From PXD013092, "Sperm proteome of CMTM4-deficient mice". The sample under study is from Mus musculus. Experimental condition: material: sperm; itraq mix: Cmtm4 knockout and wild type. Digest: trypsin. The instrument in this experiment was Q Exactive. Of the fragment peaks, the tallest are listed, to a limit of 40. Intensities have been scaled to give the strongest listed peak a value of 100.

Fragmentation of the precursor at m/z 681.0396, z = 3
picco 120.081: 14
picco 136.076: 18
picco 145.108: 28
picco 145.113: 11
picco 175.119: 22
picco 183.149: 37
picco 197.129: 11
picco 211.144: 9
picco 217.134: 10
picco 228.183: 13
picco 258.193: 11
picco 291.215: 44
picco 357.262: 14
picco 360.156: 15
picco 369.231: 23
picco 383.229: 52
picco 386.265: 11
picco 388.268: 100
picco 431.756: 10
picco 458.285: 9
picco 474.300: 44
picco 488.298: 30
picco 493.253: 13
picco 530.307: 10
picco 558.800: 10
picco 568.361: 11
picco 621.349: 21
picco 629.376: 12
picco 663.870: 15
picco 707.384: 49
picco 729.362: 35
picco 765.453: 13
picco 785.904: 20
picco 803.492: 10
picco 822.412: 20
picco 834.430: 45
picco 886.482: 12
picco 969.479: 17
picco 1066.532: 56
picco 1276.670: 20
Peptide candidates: {"(itraq4)-YGQK(itraq4)PLPFDSLNAFR": "high, 99%"}
Modifications: an iTRAQ 4-plex tag on the N-terminus and an iTRAQ 4-plex tag on K4 | Elemental formula: C90[13C]6H145N23[15N]2O24 | Mass error: -3.3 ppm | Matched intensity: 42% | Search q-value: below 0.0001 | From protein: Sperm microtubule inner protein 8 (Spmip8, Q6IMH0)
Interpreted peaks: 120.081 immonium F, 136.076 immonium Y, 145.108 cleaved tag, 175.119 y1+, 360.156 int. PFD, 383.229 b4++, 431.756 b5++, 458.285 int. GQK(itraq4), 488.298 b6++, 493.253 b3+, 707.384 y6+, 765.453 b4+, 822.412 y7+, 969.479 y8+, 1066.532 y9+, 1276.670 y11+